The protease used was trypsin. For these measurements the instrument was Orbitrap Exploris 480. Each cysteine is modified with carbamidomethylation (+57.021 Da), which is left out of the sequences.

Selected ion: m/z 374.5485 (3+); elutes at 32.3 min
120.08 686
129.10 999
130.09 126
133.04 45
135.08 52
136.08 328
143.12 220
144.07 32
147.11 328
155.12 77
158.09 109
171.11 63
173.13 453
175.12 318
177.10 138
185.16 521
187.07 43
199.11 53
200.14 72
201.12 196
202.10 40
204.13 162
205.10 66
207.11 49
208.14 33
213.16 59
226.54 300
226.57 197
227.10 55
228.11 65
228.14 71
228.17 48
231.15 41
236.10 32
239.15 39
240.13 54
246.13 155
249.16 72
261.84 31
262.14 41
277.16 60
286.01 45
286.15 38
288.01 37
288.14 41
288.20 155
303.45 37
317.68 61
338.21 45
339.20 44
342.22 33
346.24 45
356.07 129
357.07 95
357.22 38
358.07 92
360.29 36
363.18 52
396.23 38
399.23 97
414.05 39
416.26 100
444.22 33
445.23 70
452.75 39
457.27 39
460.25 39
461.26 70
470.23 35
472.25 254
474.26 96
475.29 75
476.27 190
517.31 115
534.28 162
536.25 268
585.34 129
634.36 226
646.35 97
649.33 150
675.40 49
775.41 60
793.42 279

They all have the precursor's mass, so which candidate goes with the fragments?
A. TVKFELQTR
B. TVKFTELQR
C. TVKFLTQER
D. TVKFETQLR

D: TVKFETQLR. How many b and y ions does each candidate match? 7 for A, 7 for B, 6 for C and 9 for D.

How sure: confident
Fragment assignments:
120.08 → imm. F
158.09 → y1-17
173.13 → a2
175.12 → y1
201.12 → b2
288.20 → y2
399.23 → y3-17
416.26 → y3
452.75 → y7-17^2
461.26 → y7^2
474.26 → b8^2
517.31 → y4
646.35 → y5
775.41 → y6-18
793.42 → y6